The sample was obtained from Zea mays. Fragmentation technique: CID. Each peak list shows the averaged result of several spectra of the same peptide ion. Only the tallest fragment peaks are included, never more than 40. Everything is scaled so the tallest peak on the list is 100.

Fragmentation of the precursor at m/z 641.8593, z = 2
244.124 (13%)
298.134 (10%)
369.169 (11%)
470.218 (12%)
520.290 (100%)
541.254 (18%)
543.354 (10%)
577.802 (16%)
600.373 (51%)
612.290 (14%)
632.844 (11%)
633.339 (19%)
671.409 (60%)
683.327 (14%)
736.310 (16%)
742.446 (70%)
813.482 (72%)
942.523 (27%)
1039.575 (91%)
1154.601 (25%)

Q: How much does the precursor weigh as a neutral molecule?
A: Result 1281.704 Da; calc: (m/z − 1.00728) × 2.

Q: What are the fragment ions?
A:
| m/z | ion |
|---|---|
| 244.12 | b2+ |
| 298.13 | b6-NH3++ |
| 369.17 | int PEAA |
| 470.22 | b4+ |
| 520.29 | y11++ |
| 541.25 | b5+ |
| 543.35 | y5+ |
| 577.80 | y12++ |
| 600.37 | y6+ |
| 612.29 | b6+ |
| 632.84 | precursor-H2O++ |
| 633.34 | precursor-NH3++ |
| 671.41 | y7+ |
| 683.33 | b7+ |
| 742.45 | y8+ |
| 813.48 | y9+ |
| 942.52 | y10+ |
| 1039.58 | y11+ |
| 1154.60 | y12+ |

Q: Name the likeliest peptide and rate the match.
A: KDPEAAAGGVVLR (0.99)

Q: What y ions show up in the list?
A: y5, y6, y7, y8, y9, y10, y11 and y12.

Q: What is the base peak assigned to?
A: Peak m/z 520.290 -> y11++: the last 11 residues (PEAAAGGVVLR), charge 2+.

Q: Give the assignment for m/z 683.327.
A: m/z 683.327 = b7+; the first 7 residues (KDPEAAA), charge 1+.